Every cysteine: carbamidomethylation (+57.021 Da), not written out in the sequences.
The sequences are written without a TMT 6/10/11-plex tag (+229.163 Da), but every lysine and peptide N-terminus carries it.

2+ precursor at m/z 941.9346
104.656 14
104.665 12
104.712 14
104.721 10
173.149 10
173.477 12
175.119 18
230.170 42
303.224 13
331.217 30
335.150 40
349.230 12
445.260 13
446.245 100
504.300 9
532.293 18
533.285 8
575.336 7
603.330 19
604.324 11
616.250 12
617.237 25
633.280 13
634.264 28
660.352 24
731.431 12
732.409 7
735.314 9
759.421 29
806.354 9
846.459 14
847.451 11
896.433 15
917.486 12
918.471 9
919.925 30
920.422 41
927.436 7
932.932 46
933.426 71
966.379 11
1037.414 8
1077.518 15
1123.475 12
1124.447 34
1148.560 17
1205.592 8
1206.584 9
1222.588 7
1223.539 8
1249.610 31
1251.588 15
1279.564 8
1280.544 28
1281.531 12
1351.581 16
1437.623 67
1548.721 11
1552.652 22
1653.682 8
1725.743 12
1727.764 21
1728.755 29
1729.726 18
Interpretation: TNSAGVSACATPSN(deam)CR, 0.99
Mods: deamidation on N14
Elemental formula: C70[13C]4H124N23[15N]O29S2
Intensity explained: 55%
Cleavages seen: 13 of 15
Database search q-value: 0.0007
Neutral mass: 1881.855 Da
Stretches of unproven order: P12-N14
Peaks accounted for: y1 = 175.119, intact tag = 230.170, a1 = 303.224, b1 = 331.217, y2 = 335.150, b2 = 445.260, a3 = 504.300, b3 = 532.293, a4 = 575.336, b4 = 603.330, y5-H2O = 616.250, y5-NH3 = 617.237, y5 = 634.264, b5 = 660.352, a6 = 731.431, y6 = 735.314, b6 = 759.421, y7 = 806.354, b7 = 846.459, b8 = 917.486, precursor-H2O^2 = 932.932, precursor-NH3^2 = 933.426, y8 = 966.379, y9 = 1037.414, b9 = 1077.518, y10 = 1124.447, b10 = 1148.560, b11 = 1249.610, y12 = 1280.544, y13 = 1351.581, b14 = 1548.721, y15 = 1552.652

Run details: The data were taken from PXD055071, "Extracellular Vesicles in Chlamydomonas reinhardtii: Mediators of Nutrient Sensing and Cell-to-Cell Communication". Organism of origin: Chlamydomonas reinhardtii. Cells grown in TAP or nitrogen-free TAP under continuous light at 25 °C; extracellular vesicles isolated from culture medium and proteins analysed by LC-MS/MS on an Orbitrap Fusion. Peptides were generated by digestion with trypsin. The peptide ions were fragmented by HCD; the mass spectrometer was Orbitrap Fusion.